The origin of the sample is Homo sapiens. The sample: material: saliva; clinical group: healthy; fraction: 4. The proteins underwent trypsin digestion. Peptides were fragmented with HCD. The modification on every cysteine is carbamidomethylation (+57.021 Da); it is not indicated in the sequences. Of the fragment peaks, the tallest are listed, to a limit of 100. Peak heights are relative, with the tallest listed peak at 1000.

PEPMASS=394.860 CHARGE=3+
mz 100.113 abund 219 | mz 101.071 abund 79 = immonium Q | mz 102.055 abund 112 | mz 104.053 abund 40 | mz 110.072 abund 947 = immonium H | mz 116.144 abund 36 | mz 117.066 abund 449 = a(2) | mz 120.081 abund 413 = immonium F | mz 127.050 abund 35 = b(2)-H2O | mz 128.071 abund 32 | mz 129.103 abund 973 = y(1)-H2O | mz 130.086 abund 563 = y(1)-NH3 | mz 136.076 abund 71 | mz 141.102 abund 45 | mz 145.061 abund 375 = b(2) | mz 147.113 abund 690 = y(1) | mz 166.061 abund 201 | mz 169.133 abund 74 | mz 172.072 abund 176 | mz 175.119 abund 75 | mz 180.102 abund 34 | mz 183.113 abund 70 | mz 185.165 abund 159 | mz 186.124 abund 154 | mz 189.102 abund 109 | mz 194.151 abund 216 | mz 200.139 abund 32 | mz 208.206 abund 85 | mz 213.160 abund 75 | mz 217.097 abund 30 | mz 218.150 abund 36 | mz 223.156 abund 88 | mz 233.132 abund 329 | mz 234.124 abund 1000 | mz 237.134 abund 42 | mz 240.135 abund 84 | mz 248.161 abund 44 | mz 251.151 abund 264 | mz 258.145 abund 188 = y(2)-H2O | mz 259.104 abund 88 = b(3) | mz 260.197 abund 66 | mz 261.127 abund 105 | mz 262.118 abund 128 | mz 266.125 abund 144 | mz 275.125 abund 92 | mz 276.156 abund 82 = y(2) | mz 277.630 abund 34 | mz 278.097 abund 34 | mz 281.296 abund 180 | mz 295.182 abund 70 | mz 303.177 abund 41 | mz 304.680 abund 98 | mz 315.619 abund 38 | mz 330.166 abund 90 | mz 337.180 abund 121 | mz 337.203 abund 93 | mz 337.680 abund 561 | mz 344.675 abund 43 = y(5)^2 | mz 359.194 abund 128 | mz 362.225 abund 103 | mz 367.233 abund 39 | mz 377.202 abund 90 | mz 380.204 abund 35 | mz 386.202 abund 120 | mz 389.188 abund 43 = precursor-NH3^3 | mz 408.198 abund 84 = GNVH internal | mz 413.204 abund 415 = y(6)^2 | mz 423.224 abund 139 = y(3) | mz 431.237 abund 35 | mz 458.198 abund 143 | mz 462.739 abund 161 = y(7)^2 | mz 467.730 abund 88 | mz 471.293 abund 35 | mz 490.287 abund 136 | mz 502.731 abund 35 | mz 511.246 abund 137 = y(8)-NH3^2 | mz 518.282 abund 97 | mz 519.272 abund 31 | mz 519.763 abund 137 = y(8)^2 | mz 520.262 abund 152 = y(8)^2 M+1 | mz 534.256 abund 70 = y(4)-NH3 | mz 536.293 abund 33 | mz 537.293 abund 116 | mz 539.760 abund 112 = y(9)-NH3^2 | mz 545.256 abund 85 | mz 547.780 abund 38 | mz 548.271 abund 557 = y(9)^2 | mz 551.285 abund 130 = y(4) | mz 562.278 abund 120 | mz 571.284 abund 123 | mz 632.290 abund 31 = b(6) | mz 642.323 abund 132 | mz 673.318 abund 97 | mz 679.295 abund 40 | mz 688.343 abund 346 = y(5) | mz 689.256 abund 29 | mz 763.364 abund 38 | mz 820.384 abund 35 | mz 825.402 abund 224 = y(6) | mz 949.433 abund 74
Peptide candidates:
  SGNVHHQFQ(+0.98)K (confident, 99%)
Calculated mass: 1181.5578 Da